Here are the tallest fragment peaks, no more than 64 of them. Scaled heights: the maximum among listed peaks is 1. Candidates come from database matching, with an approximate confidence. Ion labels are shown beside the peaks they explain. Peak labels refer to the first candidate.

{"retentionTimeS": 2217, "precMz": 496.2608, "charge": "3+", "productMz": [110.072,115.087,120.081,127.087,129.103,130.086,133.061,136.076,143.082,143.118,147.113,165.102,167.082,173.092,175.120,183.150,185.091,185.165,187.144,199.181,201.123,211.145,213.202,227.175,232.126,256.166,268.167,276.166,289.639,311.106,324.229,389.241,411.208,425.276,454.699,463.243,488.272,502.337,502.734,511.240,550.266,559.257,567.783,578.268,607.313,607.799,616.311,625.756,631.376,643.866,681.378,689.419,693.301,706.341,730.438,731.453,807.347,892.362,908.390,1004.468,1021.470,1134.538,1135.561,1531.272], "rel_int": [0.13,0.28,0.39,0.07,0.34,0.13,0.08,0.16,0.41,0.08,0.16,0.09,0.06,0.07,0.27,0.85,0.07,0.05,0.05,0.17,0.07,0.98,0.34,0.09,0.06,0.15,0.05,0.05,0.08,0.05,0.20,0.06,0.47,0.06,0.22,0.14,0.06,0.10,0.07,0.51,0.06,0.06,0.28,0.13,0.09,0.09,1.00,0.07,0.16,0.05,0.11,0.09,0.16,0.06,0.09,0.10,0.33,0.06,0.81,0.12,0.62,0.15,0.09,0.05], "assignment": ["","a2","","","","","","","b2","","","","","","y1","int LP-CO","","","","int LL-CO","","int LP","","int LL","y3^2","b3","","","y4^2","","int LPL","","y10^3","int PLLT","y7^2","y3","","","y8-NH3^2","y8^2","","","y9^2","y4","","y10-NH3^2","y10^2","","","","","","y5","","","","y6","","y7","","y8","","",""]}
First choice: AALPLLTNDDC[Carbamidomethyl]KR [99%]
Precursor error: -0.3 ppm; Bonds covered: 10 of 12; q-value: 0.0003; Protein: chymotrypsin (ctrb.1, Q7SX97); Precursor neutral mass: 1485.761 Da

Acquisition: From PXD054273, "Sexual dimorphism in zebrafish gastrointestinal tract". The sample analysed here came from Danio rerio. The sample: material: gastrointestinal tract. Digested with trypsin. Precursors were fragmented using HCD; instrument: Q Exactive HF.